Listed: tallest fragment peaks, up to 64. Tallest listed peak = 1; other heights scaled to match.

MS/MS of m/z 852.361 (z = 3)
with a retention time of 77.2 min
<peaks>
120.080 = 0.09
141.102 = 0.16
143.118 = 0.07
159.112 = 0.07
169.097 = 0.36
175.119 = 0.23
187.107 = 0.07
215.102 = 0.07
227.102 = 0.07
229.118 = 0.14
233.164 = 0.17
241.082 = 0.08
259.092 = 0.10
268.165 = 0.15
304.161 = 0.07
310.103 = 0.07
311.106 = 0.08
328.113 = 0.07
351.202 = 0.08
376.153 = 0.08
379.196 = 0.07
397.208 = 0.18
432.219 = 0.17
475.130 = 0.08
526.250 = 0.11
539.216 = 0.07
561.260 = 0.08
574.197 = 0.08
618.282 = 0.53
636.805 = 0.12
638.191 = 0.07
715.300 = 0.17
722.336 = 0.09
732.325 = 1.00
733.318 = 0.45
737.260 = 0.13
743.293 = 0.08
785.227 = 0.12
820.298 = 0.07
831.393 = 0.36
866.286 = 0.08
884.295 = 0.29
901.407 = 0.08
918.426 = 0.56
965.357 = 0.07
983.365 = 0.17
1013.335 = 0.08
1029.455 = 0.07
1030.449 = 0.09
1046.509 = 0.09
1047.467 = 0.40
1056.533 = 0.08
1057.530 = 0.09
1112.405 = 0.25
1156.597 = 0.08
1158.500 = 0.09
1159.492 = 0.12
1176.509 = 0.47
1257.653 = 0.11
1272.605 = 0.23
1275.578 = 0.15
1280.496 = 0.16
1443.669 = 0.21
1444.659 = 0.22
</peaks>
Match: VDDDEYM[Oxidation]VEPAVEESVNGEQER, probability 0.99
Modified residues: oxidation on M7
Explained intensity: 77%
Order taken from the database: V1-D2, D3-E5, P10-A11
Ion assignments: 732.33 = y6, 918.43 = y8, 618.28 = y5, 1176.51 = y10, 1047.47 = y9, 831.39 = y7, 169.10 = internal-PA, 884.30 = b7, 1112.41 = b9, 175.12 = y1, 1444.66 = y13 13C, 1443.67 = y13, 397.21 = internal-VEPA, 715.30 = y6-NH3, 983.37 = b8, 432.22 = y3, 1280.50 = b11, 141.10 = internal-PA-CO, 268.17 = internal-PAV, 1275.58 = y11, 229.12 = internal-VE, 737.26 = b6, 1159.49 = y10-NH3, 526.25 = internal-PAVEE, 259.09 = internal-EE, 1158.50 = y10-H2O, 1030.45 = y9-NH3, 722.34 = y13++, 561.26 = y4, 866.29 = b7-H2O, 574.20 = b5, 311.11 = internal-YM[Oxidation], 241.08 = internal-EE-H2O, 376.15 = internal-M[Oxidation]VE, 475.13 = internal-DDDE, 820.30 = b7-CH4SO, 304.16 = y2, 187.11 = a2, 215.10 = b2, 1029.46 = y9-H2O, 965.36 = b8-H2O, 539.22 = internal-EYM[Oxidation]V, 227.10 = internal-EP

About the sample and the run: Organism of origin: Marchantia polymorpha. The protein sample was treated with trypsin for digestion. These are HCD spectra acquired on Orbitrap Exploris 480.